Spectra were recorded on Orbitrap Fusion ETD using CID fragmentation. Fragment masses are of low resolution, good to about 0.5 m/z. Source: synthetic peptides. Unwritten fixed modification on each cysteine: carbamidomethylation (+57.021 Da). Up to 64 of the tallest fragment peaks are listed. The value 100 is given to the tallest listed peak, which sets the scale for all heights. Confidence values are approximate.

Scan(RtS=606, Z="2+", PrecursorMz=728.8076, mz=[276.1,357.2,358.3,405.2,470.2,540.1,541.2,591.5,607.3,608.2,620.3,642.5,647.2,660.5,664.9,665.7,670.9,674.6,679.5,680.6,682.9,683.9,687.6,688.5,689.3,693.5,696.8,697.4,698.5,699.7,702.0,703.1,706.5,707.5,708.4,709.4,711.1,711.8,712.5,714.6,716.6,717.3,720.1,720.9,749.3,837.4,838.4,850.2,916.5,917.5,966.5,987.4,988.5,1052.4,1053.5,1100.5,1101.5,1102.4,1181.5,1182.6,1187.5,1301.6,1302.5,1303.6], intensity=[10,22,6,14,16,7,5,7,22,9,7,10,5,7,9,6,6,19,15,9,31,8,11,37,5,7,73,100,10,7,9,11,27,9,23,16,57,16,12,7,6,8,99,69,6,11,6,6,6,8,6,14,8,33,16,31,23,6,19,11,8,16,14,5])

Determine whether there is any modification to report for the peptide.
Yes, report oxidation on M1.

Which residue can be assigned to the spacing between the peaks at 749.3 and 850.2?
That is a gap of 100.9, so it matches threonine (T) (residue mass 101.0).

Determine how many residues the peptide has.
Its length is 12 residues.

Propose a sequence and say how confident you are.
M[+15.9949]QESQETHISNH - confident, 99%

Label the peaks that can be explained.
720.1: parent-H2O++; 1052.4: y9; 1100.5: b9; 1101.5: b9 isotope; 708.4: y6; 607.3: y5; 357.2: y3; 1181.5: y10; 470.2: y4; 1301.6: b11; 1053.5: y9 isotope; 1302.5: b11 isotope; 987.4: b8; 405.2: b3; 837.4: y7; 1182.6: y10 isotope; 276.1: b2; 608.2: y5 isotope; 988.5: b8 isotope; 1187.5: b10; 620.3: b5; 591.5: y10++; 749.3: b6; 850.2: b7; 838.4: y7 isotope; 358.3: y3 isotope

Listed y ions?
y3, y4, y5, y6, y7, y9 and y10.